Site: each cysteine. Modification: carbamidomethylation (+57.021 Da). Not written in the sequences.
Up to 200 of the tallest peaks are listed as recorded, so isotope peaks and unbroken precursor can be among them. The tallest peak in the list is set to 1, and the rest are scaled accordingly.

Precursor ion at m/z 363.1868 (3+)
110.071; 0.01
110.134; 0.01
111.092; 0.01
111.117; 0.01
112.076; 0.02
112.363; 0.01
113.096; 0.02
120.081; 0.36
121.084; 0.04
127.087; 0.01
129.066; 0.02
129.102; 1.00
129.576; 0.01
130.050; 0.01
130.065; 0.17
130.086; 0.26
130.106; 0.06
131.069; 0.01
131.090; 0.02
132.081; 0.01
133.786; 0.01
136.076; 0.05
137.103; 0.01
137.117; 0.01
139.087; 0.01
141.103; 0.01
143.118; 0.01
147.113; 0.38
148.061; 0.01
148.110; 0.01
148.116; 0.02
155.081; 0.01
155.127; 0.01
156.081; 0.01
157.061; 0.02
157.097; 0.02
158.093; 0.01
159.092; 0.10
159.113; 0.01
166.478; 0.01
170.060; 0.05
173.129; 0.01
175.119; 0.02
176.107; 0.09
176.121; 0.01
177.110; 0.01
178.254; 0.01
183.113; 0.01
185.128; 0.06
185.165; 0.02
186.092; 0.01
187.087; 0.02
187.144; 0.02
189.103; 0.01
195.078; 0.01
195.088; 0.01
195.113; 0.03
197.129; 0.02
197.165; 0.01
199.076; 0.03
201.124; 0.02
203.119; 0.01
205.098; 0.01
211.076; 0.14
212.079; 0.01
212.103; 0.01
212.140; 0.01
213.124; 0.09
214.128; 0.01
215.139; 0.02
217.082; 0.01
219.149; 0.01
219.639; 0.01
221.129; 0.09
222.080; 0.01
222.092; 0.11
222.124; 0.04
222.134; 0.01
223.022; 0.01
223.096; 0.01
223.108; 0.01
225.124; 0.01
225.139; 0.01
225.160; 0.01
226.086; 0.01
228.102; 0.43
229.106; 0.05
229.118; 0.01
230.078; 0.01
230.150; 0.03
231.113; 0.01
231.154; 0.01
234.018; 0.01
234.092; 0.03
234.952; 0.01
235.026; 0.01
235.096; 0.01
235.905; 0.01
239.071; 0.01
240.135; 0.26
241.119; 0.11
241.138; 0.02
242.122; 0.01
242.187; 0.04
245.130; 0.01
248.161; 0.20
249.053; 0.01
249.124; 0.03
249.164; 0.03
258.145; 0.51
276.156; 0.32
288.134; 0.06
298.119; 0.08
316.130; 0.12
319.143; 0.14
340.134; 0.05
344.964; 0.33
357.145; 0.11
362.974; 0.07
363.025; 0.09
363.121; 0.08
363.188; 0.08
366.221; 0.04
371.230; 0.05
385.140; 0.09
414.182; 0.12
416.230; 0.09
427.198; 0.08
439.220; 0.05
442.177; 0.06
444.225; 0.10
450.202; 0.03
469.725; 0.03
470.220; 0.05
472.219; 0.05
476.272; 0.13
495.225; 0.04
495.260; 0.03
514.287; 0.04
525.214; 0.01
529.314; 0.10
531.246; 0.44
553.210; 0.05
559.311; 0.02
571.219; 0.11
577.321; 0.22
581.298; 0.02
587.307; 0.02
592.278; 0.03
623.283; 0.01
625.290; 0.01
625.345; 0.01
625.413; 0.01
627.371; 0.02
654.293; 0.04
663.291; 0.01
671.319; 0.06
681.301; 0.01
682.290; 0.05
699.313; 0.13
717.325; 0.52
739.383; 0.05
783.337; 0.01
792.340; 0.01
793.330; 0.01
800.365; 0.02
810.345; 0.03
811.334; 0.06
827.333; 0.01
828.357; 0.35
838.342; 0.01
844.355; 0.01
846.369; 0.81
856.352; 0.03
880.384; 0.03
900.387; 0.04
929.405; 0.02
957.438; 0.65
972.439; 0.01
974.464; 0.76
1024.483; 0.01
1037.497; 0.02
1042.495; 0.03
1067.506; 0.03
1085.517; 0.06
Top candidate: KELIDYLR with a calcium ion in place of two protons (+37.947 Da) (unlocalised) 90%
Protein: Serine palmitoyltransferase 2 (SPTLC2, O15270)
Species: Homo sapiens
Measured neutral mass: 1086.539 Da
Peak assignments: b2++ at 129.576; immonium Y at 136.076; y1-NH3 at 158.093; y1 at 175.119; y1 13C at 176.121; a2 at 230.150; a2 13C at 231.154; b2-H2O at 240.135; b2-NH3 at 241.119; b2-H2O 13C at 241.138; b2-NH3 13C at 242.122; b2 at 258.145; precursor+++ at 363.188; b3 at 371.230; y5-H2O at 699.313; y5 at 717.325

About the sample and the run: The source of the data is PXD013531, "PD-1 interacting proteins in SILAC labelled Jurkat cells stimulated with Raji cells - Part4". Source organism: Homo sapiens. Conditions of this sample: strain: Jurkat T cells with heavy-labelled Raji B cells; material: PD-1-OST affinity-purified complexes from cell lysate; extract: Strep-Tactin affinity purification. The digest was prepared with trypsin. The data come from Orbitrap Fusion Lumos. Fragments with a clear isotope pattern were recalculated as singly charged ions.